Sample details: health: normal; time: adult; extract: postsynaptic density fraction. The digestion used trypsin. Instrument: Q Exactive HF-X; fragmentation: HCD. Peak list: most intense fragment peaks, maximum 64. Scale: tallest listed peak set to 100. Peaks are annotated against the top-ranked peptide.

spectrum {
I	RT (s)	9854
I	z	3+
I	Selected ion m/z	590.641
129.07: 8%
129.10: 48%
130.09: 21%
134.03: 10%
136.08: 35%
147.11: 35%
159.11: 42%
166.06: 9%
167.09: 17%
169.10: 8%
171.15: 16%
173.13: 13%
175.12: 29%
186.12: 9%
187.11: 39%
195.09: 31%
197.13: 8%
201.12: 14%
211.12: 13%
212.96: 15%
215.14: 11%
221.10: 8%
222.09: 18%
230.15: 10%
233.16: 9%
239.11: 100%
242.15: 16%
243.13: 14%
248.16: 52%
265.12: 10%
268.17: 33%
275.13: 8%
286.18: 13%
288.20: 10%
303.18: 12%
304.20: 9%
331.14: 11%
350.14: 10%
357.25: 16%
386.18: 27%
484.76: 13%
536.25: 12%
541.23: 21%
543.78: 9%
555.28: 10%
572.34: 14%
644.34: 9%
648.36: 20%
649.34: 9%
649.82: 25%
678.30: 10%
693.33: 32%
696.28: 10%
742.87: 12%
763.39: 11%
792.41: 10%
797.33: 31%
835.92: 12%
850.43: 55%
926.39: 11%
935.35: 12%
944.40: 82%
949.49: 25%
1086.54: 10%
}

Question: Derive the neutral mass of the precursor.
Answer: Neutral mass: 1768.901 Da; formula: (m/z − 1.00728) × 3.

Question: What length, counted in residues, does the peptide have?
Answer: 17 residues in total.

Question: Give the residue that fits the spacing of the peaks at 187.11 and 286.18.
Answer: Gap of 99.07 observed, consistent with residue mass 99.07 for valine (V).

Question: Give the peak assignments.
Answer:
175.12  y1
648.36  y6
763.39  y7
850.43  y8
949.49  y9
1086.54  y10
543.78  y10(2+)
649.82  y12(2+)
693.33  y13(2+)
742.87  y14(2+)
792.41  y15(2+)
835.92  y16(2+)
187.11  b2
286.18  b3
169.10  b2-18
268.17  b3-18
159.11  a2
350.14  internal-PDH
536.25  internal-PDHVS

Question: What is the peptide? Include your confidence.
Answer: {"VSVVSPDHVSDSTVSVR": 0.99}

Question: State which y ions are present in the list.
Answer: y1, y6, y7, y8, y9, y10, y12, y13, y14, y15 and y16.

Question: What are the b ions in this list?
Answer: b2 and b3.

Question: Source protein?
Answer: CRACD like (CRACDL, A0A8I3VW19, Callithrix jacchus), residues 317 to 333.